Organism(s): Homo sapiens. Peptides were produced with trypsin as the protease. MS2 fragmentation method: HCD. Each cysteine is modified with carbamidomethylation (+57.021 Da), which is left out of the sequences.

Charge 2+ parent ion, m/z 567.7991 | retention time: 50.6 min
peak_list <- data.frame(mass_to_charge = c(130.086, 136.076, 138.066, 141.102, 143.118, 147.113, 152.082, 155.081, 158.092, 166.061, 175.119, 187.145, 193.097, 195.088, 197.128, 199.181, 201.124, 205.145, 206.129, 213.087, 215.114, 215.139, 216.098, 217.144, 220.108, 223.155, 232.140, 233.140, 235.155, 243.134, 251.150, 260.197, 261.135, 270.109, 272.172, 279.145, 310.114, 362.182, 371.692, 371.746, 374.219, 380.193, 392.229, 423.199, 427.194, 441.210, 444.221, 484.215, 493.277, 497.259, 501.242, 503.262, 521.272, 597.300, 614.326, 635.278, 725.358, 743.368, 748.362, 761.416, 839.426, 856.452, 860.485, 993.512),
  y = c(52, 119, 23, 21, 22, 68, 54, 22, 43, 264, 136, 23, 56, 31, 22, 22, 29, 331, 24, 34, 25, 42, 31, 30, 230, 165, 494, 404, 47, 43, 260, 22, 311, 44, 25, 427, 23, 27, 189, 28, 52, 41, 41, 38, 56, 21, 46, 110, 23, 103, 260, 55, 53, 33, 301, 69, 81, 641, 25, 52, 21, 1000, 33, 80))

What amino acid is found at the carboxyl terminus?
Arginine, R.

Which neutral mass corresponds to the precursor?
Applying (m/z − 1.00728) × 2 yields 1133.584 Da.

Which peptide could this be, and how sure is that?
(+42.01)-VHIEIGPDGR
Certainty: 99%

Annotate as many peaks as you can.
mz,ion
155.081,int GP
158.092,y1-NH3+
175.119,y1+
213.087,int PD
215.114,y2-NH3+
215.139,int IE-CO
232.140,y2+
243.134,int IE
251.150,a2+
261.135,b2-H2O+
270.109,int GPD
279.145,b2+
362.182,int HIE-H2O
374.219,b3-H2O+
380.193,int HIE
392.229,b3+
427.194,y4-NH3+
444.221,y4+
484.215,y5-NH3+
493.277,a4+
497.259,y9++
501.242,y5+
503.262,b4-H2O+
521.272,b4+
597.300,y6-NH3+
614.326,y6+
725.358,y7-H2O+
743.368,y7+
839.426,y8-NH3+
856.452,y8+
993.512,y9+

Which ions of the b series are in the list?
b2, b3 and b4.